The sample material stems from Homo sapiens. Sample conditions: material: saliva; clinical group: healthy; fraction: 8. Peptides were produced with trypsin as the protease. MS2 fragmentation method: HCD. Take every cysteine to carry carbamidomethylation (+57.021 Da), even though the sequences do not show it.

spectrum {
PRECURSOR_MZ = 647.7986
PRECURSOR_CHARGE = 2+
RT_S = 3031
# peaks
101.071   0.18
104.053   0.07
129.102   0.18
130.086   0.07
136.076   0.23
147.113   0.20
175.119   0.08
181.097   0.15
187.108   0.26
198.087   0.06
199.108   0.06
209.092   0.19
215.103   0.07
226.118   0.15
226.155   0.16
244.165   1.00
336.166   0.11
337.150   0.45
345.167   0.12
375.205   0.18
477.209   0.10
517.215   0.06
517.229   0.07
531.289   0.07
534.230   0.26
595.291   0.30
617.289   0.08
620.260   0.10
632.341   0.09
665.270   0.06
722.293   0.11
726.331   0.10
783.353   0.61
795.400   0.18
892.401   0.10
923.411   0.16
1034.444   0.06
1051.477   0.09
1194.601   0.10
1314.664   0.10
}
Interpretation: EPQR[Deamidated]GMGYMPK
Estimated confidence: 99%
Could also be: n/a
PTMs: citrullination on R4 | Molecular formula: C55H87N15O17S2 | Calculated monoisotopic mass: 1293.5846 Da | Share of listed intensity explained: 66% | From protein: Coronin-1C (CORO1C, Q9ULV4) | Protein's organism: Homo sapiens
Peaks accounted for: 101.071 = immonium Q, 104.053 = immonium M, 129.102 = y1-H2O, 130.086 = y1-NH3, 136.076 = immonium Y, 147.113 = y1, 199.108 = a2, 209.092 = b2-H2O, 226.118 = int PQ, 226.155 = y2-H2O, 244.165 = y2, 337.150 = b3-H2O, 375.205 = y3, 517.215 = b9-H2O^2+, 595.291 = y5, 726.331 = y6, 783.353 = y7, 923.411 = y8-NH3, 1051.477 = y9-NH3